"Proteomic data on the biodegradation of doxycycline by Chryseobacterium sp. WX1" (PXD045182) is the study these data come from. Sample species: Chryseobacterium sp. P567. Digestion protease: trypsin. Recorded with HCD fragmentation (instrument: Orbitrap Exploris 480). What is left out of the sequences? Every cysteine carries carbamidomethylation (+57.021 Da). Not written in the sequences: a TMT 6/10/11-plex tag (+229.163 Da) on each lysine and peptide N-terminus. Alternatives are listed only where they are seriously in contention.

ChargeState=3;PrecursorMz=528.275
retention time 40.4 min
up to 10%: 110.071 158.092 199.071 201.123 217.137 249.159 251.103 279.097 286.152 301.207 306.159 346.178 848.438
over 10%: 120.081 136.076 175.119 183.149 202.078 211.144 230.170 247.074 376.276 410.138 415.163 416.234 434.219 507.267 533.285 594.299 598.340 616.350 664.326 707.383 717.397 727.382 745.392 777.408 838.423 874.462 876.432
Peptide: ADISEMLSGFQR (0.99)
Mods: only the fixed ones
Elemental formula: C65[13C]4H112N17[15N]O22S
Calculated mass: 1581.8024 Da
Bonds covered: 8 of 11
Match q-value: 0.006
Observed mass: 1581.803 Da
Fragment assignments:
imm F 120.081
y1-NH3 158.092
y1 175.119
IS internal 201.123
cleaved tag 230.170
y2-NH3 286.152
b1 301.207
b2 416.234
y4 507.267
y5 594.299
b4-H2O 598.340
b4 616.350
y6 707.383
a5 717.397
b5-H2O 727.382
b5 745.392
y7 838.423
a6 848.438
b6 876.432